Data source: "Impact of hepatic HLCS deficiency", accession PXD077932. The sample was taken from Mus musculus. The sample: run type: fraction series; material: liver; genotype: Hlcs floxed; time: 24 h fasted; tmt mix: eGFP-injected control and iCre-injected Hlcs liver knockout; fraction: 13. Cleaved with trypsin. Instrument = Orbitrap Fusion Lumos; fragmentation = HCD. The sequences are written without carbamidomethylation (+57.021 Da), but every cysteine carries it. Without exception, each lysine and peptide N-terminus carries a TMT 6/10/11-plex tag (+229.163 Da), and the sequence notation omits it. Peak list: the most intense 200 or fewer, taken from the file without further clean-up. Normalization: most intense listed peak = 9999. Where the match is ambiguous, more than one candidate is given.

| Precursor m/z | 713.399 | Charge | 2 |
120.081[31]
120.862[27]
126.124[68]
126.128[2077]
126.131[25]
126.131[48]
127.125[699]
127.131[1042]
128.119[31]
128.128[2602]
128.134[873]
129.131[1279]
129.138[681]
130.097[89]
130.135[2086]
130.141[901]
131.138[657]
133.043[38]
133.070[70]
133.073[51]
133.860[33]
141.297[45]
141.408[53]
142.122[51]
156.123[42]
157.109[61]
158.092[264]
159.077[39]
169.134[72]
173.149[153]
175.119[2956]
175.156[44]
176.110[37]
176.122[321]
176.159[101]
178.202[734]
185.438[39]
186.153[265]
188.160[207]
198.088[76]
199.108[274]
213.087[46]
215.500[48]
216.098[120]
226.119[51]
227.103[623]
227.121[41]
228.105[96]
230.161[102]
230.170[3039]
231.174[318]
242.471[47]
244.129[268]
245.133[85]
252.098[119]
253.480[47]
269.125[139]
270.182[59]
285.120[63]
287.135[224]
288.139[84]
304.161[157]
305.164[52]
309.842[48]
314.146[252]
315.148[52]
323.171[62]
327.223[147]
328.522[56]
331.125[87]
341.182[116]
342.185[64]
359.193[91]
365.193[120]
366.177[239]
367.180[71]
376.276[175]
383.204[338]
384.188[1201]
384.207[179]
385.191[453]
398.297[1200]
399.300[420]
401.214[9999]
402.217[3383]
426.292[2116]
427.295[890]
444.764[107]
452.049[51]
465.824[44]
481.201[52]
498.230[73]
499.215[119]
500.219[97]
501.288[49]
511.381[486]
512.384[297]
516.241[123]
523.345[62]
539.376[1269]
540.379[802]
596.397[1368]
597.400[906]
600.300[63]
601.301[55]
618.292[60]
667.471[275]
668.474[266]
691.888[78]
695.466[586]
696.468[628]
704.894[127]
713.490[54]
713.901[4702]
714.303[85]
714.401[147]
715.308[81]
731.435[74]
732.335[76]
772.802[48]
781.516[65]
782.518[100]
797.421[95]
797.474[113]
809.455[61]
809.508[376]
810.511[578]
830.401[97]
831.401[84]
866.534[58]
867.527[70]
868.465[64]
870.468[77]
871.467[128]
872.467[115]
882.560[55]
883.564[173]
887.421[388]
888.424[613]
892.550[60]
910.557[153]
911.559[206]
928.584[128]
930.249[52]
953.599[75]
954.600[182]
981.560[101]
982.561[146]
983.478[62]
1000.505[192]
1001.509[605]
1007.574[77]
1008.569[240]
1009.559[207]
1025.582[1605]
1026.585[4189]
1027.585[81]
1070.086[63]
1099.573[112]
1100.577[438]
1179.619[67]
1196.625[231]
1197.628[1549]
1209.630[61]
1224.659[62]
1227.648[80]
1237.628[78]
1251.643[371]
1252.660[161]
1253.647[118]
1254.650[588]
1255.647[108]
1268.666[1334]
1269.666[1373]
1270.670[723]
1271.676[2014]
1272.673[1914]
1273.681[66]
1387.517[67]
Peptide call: PVIGVNTDPER
Confidence: secure, 99%
Runners-up: none in contention
Modifications: only the fixed ones | Elemental formula: C59[13C]4H105N16[15N]O20 | Theoretical neutral mass: 1424.7826 Da | Share of listed intensity explained: 62% | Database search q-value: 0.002 | From protein: NAD kinase 2, mitochondrial (Nadk2, Q8C5H8) | Position in protein: 165-175 | Measured neutral mass: 1424.783 Da
What each peak is: 401.214 -> y3; 402.217 -> y3 iso1; 230.170 -> cleaved tag; 175.119 -> y1; 128.128 -> reporter ion; 426.292 -> b2; 130.135 -> reporter ion; 126.128 -> reporter ion; 1025.582 -> b8; 596.397 -> b4; 129.131 -> reporter ion; 539.376 -> b3; 384.188 -> y3-NH3; 398.297 -> a2; 127.131 -> reporter ion; 597.400 -> b4 iso1; 130.141 -> reporter ion; 427.295 -> b2 iso1; 128.134 -> reporter ion; 540.379 -> b3 iso1; 127.125 -> reporter ion; 129.138 -> reporter ion; 131.138 -> reporter ion; 227.103 -> internal-PE; 695.466 -> b5; 511.381 -> a3; 385.191 -> y3-NH3 iso1; 399.300 -> a2 iso1; 887.421 -> y8; 809.508 -> b6; 383.204 -> y3-H2O; 176.122 -> y1 iso1; 231.174 -> cleaved tag iso1; 512.384 -> a3 iso1; 667.471 -> a5; 199.108 -> internal-PE-CO; 158.092 -> y1-NH3; 287.135 -> y2-NH3; 1000.505 -> y9; 384.207 -> y3-H2O iso1; 304.161 -> y2; 910.557 -> b7; 327.223 -> b1; 516.241 -> y4; 216.098 -> internal-NT; 499.215 -> y4-NH3; 1099.573 -> y10; 830.401 -> y7; 228.105 -> internal-PE iso1; 331.125 -> internal-NTD; 831.401 -> y7 iso1; 288.139 -> y2-NH3 iso1; 1007.574 -> b8-H2O; 198.088 -> internal-NT-H2O; 498.230 -> y4-H2O; 126.124 -> reporter ion; 781.516 -> a6; 983.478 -> y9-NH3; 157.109 -> y1-H2O; 892.550 -> b7-H2O; 270.182 -> internal-VIG; 882.560 -> a7; 305.164 -> y2 iso1; 126.131 -> reporter ion; 213.087 -> internal-DP; 126.131 -> reporter ion